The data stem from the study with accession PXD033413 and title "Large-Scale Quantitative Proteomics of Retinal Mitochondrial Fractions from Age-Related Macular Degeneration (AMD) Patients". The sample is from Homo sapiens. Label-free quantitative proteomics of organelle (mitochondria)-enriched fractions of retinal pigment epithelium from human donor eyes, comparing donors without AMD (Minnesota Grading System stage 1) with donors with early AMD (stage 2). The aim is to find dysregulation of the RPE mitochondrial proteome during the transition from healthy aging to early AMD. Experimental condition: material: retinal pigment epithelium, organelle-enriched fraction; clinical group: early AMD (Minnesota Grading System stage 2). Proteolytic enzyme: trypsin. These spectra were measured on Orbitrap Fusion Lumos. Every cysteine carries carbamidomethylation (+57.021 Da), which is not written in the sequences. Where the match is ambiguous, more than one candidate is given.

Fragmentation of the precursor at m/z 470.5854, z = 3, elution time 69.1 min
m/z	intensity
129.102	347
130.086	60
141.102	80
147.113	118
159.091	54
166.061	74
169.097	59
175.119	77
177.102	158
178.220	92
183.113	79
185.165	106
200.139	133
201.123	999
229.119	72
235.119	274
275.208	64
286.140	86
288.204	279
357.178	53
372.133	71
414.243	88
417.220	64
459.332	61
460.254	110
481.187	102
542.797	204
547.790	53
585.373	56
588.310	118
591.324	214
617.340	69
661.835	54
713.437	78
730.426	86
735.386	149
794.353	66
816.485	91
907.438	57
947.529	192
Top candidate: DIPHMDIEALKK, probability 99%
Modified residues: none
Backbone bonds with an ion: 7 of 11
Source protein: Large ribosomal subunit protein uL1 (RPL10A, P62906)
Protein's organism: Homo sapiens
Observed mass: 1408.734 Da
Fragment ions:
129.102	347	y1-18
130.086	60	y1-17
141.102	80	?
147.113	118	y1
159.091	54	?
166.061	74	?
169.097	59	?
175.119	77	?
177.102	158	?
178.220	92	?
183.113	79	?
185.165	106	?
200.139	133	?
201.123	999	a2
229.119	72	b2
235.119	274	?
275.208	64	y2
286.140	86	?
288.204	279	?
357.178	53	?
372.133	71	?
414.243	88	?
417.220	64	?
459.332	61	y4
460.254	110	?
481.187	102	internal PHMD
542.797	204	y9^2
547.790	53	?
585.373	56	?
588.310	118	?
591.324	214	y10^2
617.340	69	?
661.835	54	?
713.437	78	?
730.426	86	?
735.386	149	?
794.353	66	?
816.485	91	y7
907.438	57	?
947.529	192	y8